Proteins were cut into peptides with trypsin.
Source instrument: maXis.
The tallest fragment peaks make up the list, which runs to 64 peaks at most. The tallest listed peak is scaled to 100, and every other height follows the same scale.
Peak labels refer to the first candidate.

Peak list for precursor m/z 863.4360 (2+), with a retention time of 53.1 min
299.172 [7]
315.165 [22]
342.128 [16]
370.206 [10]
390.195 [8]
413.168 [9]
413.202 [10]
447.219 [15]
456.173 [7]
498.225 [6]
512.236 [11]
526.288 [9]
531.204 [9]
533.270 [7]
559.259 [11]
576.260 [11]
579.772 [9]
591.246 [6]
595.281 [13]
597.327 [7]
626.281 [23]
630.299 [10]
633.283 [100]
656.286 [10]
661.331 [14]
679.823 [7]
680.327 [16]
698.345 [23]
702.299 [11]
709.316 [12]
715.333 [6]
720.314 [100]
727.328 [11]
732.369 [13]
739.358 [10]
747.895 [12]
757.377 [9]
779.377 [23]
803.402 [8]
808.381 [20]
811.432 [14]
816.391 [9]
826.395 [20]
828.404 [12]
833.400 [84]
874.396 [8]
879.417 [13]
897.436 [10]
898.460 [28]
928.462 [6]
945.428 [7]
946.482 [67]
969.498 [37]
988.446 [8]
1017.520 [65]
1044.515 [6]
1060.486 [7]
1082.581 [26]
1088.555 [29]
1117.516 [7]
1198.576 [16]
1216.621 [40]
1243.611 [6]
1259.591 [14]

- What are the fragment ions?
  498.225 [y4], 698.345 [y6 +SI], 811.432 [y7 +L], 898.460 [y8 +S], 969.498 [y9 +A], 1082.581 [y10 +L], 747.895 [y14^2], 531.204 [b6], 757.377 [b8 +LL], 828.404 [b9 +A], 680.327 [y6-H2O], 626.281 [b7-H2O], 739.358 [b8-H2O], 897.436 [b10-H2O]

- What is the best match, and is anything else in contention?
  {"SGSPSDLLASLSINDHL": "very strong"}

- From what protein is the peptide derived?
  Polyadenylate-binding protein 4 (PAB4, O22173), residues 646 to 662 (not unique: other genes encoding it, 2).

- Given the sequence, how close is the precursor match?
  Calculated m/z 863.4363 implies an error of -0.4 ppm.